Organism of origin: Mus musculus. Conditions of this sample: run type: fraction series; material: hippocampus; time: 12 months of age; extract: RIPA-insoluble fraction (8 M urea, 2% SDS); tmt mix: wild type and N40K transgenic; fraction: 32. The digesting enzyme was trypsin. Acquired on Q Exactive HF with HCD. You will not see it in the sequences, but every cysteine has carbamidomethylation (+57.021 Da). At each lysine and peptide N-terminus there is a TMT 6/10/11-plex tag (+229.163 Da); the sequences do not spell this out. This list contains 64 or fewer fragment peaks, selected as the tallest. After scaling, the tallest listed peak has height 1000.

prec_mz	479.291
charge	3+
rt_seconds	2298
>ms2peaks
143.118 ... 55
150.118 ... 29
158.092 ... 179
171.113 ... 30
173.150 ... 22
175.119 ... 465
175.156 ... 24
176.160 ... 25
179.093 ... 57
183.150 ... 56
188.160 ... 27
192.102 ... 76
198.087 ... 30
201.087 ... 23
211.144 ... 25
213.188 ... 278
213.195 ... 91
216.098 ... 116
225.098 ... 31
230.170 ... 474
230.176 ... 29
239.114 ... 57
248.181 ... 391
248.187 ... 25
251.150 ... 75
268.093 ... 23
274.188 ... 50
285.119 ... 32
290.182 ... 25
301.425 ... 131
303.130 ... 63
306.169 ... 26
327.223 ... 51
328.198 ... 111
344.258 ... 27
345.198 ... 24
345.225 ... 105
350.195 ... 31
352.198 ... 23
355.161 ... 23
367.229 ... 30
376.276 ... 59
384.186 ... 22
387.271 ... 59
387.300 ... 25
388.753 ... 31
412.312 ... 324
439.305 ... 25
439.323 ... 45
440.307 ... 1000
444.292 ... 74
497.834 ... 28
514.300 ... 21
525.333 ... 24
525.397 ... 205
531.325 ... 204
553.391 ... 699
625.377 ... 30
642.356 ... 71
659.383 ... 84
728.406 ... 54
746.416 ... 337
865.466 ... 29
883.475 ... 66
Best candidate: PLLHSQSVGLR [high]
PTMs: only the fixed ones
Elemental formula: C61[13C]4H111N18[15N]O17
Calculated monoisotopic mass: 1434.8510 Da
Matched intensity: 71%
Bond coverage: 9 of 10
Species: Mus musculus
Neutral mass: 1434.851 Da
Order taken from the database: G9-L10
Assignments: 143.12 -> internal-GL-CO, 158.09 -> y1-NH3, 171.11 -> internal-GL, 175.12 -> y1, 198.09 -> internal-SQ-H2O, 216.10 -> internal-SQ, 225.10 -> internal-HS, 230.17 -> whole tag, 251.15 -> internal-LH, 285.12 -> internal-SQS-H2O, 303.13 -> internal-SQS, 327.22 -> b1, 328.20 -> y3-NH3, 345.23 -> y3, 412.31 -> a2, 440.31 -> b2, 444.29 -> y4, 514.30 -> y5-NH3, 525.40 -> a3, 531.33 -> y5, 553.39 -> b3, 642.36 -> y6-NH3, 659.38 -> y6, 728.41 -> y7-H2O, 746.42 -> y7, 865.47 -> y8-H2O, 883.48 -> y8